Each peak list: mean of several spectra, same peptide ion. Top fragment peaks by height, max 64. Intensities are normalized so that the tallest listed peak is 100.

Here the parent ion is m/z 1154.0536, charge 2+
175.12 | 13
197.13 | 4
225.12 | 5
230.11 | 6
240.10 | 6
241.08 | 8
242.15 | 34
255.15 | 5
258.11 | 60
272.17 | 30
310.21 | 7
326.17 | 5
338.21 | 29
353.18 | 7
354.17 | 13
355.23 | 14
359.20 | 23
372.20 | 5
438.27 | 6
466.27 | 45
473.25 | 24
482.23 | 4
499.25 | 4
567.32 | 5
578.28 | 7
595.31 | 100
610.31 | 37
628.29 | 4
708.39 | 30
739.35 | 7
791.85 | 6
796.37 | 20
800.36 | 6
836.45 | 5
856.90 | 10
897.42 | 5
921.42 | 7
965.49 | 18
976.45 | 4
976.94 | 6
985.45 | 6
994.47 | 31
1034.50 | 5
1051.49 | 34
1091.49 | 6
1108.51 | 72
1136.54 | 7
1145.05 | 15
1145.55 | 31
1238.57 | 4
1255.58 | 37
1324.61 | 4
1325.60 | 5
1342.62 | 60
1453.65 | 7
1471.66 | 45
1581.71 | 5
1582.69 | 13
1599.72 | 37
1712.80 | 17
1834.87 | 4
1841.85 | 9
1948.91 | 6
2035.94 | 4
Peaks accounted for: 175.12 (y1 +R); 272.17 (y2 +P); 359.20 (y3 +S); 473.25 (y4 +N); 610.31 (y5 +H); 739.35 (y6 +E); 796.37 (y7 +G); 897.42 (y8 +T); 994.47 (y9 +P); 1051.49 (y10 +G); 1108.51 (y11 +G); 1255.58 (y12 +F); 628.29 (y12(2+)); 1342.62 (y13 +S); 1471.66 (y14 +E); 1599.72 (y15 +Q); 800.36 (y15(2+)); 1712.80 (y16 +L); 856.90 (y16(2+)); 1841.85 (y17 +E); 921.42 (y17(2+)); 985.45 (y18(2+) +Q); 225.12 (b2 +Q[-17.0265]L); 338.21 (b3 +L); 466.27 (b4 +Q); 595.31 (b5 +E); 708.39 (b6 +L); 836.45 (b7 +Q); 965.49 (b8 +E); 1834.87 (b17); 1948.91 (b18 +N); 2035.94 (b19 +S); 255.15 (y2-17); 976.45 (y9-18); 1091.49 (y11-17); 1324.61 (y13-18); 1325.60 (y13-17); 1453.65 (y14-18); 1581.71 (y15-18); 1582.69 (y15-17); 791.85 (y15-17(2+)); 976.94 (y18-17(2+)); 578.28 (b5-17); 197.13 (a2); 310.21 (a3); 438.27 (a4); 567.32 (a5); 1145.05 (parent-18(2+)); 1145.55 (parent-17(2+)); 230.11 (internal QE-28); 240.10 (internal QE-18); 242.15 (internal LQ); 258.11 (internal QE); 355.23 (internal LLQ); 499.25 (internal QELQ)
First choice: Q[-17.0265]LLQELQESFGGPTGEHNSPR (0.99)
Chemical formula: C99H151N29O35 | Monoisotopic mass: 2306.0927 Da | Stretches of unproven order: Q1-L2

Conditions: The biological material was derived from Escherichia coli. Fragmentation mode: HCD.